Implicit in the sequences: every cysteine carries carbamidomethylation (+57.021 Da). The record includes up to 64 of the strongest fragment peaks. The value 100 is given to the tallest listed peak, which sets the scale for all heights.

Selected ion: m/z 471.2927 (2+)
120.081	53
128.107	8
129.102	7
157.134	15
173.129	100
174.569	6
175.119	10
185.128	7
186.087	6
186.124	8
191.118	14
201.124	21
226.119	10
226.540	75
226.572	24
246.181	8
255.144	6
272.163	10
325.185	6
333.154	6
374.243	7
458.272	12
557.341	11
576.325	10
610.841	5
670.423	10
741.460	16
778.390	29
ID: SLALVVSPR (99%)
Share of listed intensity explained: 39% | Bonds covered: 6 of 8 | Protein: Nuclear pore complex protein Nup85 (FOMPIDRAFT_148803, S8FIF6) | Neutral mass: 940.571 Da | Order not shown by the fragments: S1-L2, V6-S7
Assigned peaks:
120.081	53 <?>
128.107	8 <?>
129.102	7 <?>
157.134	15 <?>
173.129	100 <a(2)>
174.569	6 <?>
175.119	10 <y(1)>
185.128	7 <?>
186.087	6 <?>
186.124	8 <?>
191.118	14 <?>
201.124	21 <b(2)>
226.119	10 <?>
226.540	75 <?>
226.572	24 <?>
246.181	8 <?>
255.144	6 <y(2)-NH3>
272.163	10 <b(3)>
325.185	6 <?>
333.154	6 <?>
374.243	7 <?>
458.272	12 <y(4)>
557.341	11 <y(5)>
576.325	10 <?>
610.841	5 <?>
670.423	10 <b(7)>
741.460	16 <y(7)>
778.390	29 <?>

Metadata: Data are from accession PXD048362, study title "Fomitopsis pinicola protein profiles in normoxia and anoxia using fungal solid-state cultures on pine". The sample under study is from Fomitopsis pinicola. Digestion was done with trypsin. Acquisition was done on Orbitrap Exploris 480.